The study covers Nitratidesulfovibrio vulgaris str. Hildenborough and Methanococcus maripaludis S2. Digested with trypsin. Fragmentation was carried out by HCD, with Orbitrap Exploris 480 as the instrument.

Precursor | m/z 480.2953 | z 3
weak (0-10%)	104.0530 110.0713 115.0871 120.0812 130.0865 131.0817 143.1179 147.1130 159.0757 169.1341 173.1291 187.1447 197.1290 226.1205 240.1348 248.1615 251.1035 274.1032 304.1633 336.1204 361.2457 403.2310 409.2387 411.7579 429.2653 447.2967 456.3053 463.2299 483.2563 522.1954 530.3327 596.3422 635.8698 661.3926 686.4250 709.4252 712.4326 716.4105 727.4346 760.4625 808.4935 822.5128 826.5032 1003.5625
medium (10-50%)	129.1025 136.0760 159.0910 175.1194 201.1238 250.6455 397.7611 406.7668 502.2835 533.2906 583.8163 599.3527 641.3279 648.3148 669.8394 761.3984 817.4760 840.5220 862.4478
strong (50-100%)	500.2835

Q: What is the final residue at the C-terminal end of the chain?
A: Arginine, written R.

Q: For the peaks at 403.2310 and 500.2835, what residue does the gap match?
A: A difference of 97.0525 is observed; it matches proline (P), residue mass 97.0528.

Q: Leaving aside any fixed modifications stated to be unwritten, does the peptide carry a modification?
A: No, there is none to report.

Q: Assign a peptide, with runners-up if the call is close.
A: EKLKDLIVPVER [very high, 99%]

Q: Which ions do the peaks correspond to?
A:
175.12,y1+
304.16,y2+
403.23,y3+
500.28,y4+
250.65,y4++
599.35,y5+
712.43,y6+
727.43,b6+
840.52,b7+
483.26,y4-NH3+
808.49,y7-NH3+
240.13,b2-H2O+
596.34,b5-H2O+
709.43,b6-H2O+
822.51,b7-H2O+
411.76,b7-H2O++
Looks chimeric with: TGDYWGVKGDLTK (3+, m/z 480.58): y1+ 147.11, b2+ 159.08, y2+ 248.16, b3+ 274.10, y3+ 361.25, y5+ 533.29, y6+ 661.39, y7+ 760.46, y8+ 817.48, y9+ 1003.56